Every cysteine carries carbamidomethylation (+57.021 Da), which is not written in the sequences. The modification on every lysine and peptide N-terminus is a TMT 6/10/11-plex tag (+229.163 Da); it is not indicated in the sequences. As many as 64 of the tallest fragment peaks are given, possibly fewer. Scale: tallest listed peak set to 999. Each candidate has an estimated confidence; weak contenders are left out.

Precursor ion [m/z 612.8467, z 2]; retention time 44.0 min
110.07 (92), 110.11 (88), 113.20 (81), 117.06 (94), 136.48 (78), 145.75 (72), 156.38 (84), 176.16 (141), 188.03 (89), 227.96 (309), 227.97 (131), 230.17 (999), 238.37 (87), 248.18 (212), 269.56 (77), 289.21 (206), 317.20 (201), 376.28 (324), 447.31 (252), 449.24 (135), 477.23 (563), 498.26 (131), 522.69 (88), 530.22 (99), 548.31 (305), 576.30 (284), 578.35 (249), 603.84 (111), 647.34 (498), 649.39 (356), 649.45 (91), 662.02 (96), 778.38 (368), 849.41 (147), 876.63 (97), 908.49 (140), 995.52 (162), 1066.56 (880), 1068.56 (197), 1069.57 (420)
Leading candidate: SCVAMAK
Certainty: near certain, 99%
Other possibilities: nothing close
Calculated monoisotopic mass: 1223.6772 Da | Precursor mass error: +1.3 ppm | Explained intensity: 57% | Cleavages seen: 6 of 6 | Observed mass: 1223.679 Da | Residues the ladder does not order: none
Ion assignments:
m/z 230.17: whole tag
m/z 477.23: b2
m/z 647.34: b4
m/z 778.38: b5
m/z 649.39: y4
m/z 376.28: y1
m/z 548.31: a3
m/z 576.30: b3
m/z 447.31: y2
m/z 578.35: y3
m/z 289.21: a1
m/z 317.20: b1
m/z 849.41: b6
m/z 908.49: y6
m/z 449.24: a2
m/z 603.84: precursor-18^2

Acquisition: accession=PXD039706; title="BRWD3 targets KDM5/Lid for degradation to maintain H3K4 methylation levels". The sample was prepared from Drosophila melanogaster. Conditions of this sample: material: embryos; time: 18-24 h after egg laying; extract: anti-HA immunoprecipitation; mixed conditions: BRWD3-HA IP and Oregon-R control IP, 3 replicates each. The protease here was trypsin. Peptides were fragmented with HCD and the spectra were recorded on Orbitrap Fusion.